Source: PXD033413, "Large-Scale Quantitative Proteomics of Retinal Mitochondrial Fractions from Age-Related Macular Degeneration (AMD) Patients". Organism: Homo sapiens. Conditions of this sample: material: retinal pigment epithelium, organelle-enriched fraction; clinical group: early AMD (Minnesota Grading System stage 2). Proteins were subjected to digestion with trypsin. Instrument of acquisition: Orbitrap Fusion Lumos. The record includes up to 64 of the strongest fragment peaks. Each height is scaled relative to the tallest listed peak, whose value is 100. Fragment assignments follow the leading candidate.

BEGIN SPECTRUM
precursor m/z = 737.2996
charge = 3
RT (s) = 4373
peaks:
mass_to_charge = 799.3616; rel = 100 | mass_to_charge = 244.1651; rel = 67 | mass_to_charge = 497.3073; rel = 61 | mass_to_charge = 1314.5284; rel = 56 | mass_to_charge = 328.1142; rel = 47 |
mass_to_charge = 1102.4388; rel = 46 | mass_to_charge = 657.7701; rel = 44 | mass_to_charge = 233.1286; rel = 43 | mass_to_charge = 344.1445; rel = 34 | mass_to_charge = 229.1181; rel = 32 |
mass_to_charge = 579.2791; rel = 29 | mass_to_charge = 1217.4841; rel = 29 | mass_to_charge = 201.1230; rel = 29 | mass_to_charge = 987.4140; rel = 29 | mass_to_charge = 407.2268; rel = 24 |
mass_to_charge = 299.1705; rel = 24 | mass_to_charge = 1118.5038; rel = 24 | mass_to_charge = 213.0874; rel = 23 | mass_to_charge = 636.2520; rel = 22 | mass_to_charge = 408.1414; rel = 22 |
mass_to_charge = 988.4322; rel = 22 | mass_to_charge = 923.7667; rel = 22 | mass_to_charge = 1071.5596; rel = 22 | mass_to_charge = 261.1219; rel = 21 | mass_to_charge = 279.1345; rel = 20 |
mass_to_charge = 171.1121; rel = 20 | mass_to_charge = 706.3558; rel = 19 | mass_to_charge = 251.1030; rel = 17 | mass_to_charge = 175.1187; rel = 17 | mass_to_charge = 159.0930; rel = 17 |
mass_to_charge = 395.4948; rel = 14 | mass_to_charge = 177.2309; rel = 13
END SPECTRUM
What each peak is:
- y2 +PK, 244.17
- y3 +Y, 407.23
- y5 +GD, 579.28
- y7 +GY, 799.36
- y9 +GM, 987.41
- y10 +D, 1102.44
- y11 +D, 1217.48
- y12 +P, 1314.53
- y12++, 657.77
- b2 +VE, 229.12
- b3 +D, 344.14
- b5 +YE, 636.25
- a2, 201.12
- internal PD, 213.09
- internal PY-CO, 233.13
- internal PY, 261.12
- internal PDD, 328.11
- internal EDY, 408.14
ID: VEDYEPYPDDGMGYGDYPK (very strong)
Elemental formula: C99H132N20O36S; Calculated mass: 2208.8834 Da; Precursor mass error: -2.9 ppm; Intensity explained: 69%; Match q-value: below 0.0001; Protein: NADH dehydrogenase [ubiquinone] 1 beta subcomplex subunit 8, mitochondrial (NDUFB8, O95169); Measured neutral mass: 2208.877 Da; Residues whose order the peaks leave open: V1-E2, Y4-E5, P6-Y7, G11-M12, G13-Y14, G15-D16, P18-K19